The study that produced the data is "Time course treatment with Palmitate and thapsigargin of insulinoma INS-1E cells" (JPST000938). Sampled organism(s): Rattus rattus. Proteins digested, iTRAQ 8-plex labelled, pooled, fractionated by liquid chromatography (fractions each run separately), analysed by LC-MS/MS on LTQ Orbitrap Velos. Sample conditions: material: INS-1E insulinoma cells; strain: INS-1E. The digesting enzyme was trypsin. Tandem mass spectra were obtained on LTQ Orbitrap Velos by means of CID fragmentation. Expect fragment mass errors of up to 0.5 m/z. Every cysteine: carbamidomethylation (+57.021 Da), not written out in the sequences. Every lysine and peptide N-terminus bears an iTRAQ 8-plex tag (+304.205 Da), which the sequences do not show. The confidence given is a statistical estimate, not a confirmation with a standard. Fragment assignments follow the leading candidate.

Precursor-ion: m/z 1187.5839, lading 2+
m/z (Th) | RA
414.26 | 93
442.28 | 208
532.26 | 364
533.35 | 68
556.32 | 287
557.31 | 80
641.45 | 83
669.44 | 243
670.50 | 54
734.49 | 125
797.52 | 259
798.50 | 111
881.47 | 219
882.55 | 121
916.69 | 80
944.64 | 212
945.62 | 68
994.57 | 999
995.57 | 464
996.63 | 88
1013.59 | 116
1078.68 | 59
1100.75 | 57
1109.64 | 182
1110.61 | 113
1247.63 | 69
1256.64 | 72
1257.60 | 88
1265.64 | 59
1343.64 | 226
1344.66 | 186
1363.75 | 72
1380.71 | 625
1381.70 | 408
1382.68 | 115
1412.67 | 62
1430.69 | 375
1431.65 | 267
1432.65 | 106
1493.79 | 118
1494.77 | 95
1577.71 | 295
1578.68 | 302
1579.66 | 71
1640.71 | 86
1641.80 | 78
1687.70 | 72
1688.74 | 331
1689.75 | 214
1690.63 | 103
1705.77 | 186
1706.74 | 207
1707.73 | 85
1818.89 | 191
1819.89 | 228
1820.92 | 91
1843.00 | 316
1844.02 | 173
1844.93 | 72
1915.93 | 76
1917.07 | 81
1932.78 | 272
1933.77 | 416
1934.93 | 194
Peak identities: 532.26 (y4), 734.49 (y6), 881.47 (y7), 994.57 (y8), 1109.64 (y9), 1256.64 (y10), 1343.64 (y11), 1430.69 (y12), 1577.71 (y13), 1705.77 (y14), 1818.89 (y15), 1932.78 (y16), 442.28 (b1), 556.32 (b2), 669.44 (b3), 797.52 (b4), 944.64 (b5), 1265.64 (b8), 1380.71 (b9), 1493.79 (b10), 1843.00 (b13), 1412.67 (y12-H2O), 1687.70 (y14-H2O), 1688.74 (y14-NH3), 1915.93 (y16-NH3), 1013.59 (b6-H2O), 1247.63 (b8-H2O), 1363.75 (b9-NH3), 414.26 (a1), 641.45 (a3), 916.69 (a5), 533.35 (y4+i), 557.31 (b2+i), 670.50 (b3+i), 798.50 (b4+i), 882.55 (y7+i), 945.62 (b5+i), 995.57 (y8+i), 1110.61 (y9+i), 1344.66 (y11+i), 1381.70 (b9+i), 1431.65 (y12+i), 1494.77 (b10+i), 1578.68 (y13+i), 1689.75 (y14-NH3+i), 1706.74 (y14+i), 1819.89 (y15+i), 1844.02 (b13+i), 1917.07 (y16-NH3+i)
Shortlist:
1) HNIQFSSFDIFSDEEVR (confidence 0.99)
Molecular formula: C99[13C]7H156N27[15N]O34
Calculated monoisotopic mass: 2373.1544 Da
Explained intensity: 86%
Cleavages seen: 12 of 16
Source protein: Glutaredoxin-3 (Glrx3, Q9JLZ1)
Residues whose order the peaks leave open: S12-D13, E14-R17